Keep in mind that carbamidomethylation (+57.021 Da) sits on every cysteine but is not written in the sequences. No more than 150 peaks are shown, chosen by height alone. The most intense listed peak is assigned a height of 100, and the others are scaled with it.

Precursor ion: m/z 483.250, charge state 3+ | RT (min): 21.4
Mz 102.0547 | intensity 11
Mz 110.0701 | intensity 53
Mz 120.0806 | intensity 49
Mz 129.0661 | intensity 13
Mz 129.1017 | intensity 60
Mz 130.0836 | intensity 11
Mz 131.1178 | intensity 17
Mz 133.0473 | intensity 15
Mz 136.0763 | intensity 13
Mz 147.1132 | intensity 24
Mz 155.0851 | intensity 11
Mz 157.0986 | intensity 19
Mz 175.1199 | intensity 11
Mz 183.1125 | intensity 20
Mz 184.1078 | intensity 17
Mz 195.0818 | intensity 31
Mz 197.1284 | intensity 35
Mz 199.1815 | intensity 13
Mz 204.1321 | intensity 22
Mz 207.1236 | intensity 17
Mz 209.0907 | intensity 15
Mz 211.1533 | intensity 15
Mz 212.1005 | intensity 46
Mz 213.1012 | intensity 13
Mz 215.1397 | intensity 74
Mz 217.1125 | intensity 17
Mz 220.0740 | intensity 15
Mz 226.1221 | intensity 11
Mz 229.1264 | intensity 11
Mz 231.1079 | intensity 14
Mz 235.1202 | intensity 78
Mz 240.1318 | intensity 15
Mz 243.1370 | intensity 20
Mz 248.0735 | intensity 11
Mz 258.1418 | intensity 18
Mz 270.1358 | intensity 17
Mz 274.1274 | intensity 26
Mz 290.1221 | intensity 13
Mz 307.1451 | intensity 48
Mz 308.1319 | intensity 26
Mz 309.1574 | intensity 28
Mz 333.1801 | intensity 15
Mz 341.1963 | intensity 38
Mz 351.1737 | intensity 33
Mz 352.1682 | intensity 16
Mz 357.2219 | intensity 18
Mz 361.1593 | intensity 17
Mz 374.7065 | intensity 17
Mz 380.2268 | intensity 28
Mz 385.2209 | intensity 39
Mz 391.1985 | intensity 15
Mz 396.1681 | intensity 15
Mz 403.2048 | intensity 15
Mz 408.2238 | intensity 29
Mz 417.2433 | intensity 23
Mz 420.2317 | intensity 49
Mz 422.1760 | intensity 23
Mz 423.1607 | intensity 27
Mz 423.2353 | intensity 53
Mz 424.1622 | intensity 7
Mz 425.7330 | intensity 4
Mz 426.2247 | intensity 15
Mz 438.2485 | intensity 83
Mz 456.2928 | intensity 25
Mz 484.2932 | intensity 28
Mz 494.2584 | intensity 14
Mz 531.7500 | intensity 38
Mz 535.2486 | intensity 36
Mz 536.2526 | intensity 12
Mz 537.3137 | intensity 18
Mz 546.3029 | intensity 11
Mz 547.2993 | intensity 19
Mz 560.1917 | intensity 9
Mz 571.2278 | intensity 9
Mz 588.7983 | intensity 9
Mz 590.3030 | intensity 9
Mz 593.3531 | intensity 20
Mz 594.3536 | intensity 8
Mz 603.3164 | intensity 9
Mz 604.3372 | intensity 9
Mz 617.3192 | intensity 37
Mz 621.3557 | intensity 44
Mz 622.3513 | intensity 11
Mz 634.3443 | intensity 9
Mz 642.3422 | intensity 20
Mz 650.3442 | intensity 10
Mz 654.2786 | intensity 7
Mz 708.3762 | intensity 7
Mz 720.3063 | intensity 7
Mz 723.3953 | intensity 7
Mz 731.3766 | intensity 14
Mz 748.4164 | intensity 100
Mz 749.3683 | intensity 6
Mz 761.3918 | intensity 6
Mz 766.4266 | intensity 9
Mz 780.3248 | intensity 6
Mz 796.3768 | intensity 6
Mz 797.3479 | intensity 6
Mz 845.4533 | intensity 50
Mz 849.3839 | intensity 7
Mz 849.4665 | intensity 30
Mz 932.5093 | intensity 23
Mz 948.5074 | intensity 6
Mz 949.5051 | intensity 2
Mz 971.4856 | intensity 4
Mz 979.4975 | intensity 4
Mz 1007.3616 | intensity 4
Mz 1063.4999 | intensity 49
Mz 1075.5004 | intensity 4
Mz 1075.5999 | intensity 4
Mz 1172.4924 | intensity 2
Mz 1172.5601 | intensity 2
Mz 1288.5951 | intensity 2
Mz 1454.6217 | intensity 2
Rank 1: EIICSPPNVPHGK
Posterior probability: 99%
Other candidates: none found
Chemical formula: C63H102N18O19S
Protein: Complement component 4 binding protein alpha (C4BPA, G1T7A2)
Residues: 274-286
Order not fixed by the main ion series: E1-I2, I3-C4, P7-N8
Labelled peaks: 102.0547 [a1+], 110.0701 [imm(H)], 129.1017 [y1-H2O+], 147.1132 [y1+], 204.1321 [y2+], 215.1397 [a2+], 243.1370 [b2+], 309.1574 [int. PPN], 341.1963 [y3+], 374.7065 [y7++], 408.2238 [int. PPNV], 423.2353 [y8++], 438.2485 [y4+], 537.3137 [y5+], 603.3164 [y11++], 634.3443 [y6-NH3+], 642.3422 [int. PPNVPH], 731.3766 [y7-NH3+], 748.4164 [y7+], 845.4533 [y8+], 932.5093 [y9+], 1075.5004 [y10-NH3+]

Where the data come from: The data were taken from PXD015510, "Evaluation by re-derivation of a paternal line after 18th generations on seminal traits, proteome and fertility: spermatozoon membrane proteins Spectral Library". The biological source of the sample is Oryctolagus cuniculus cuniculus. Proteolytic enzyme: trypsin. Data acquired on TripleTOF 5600.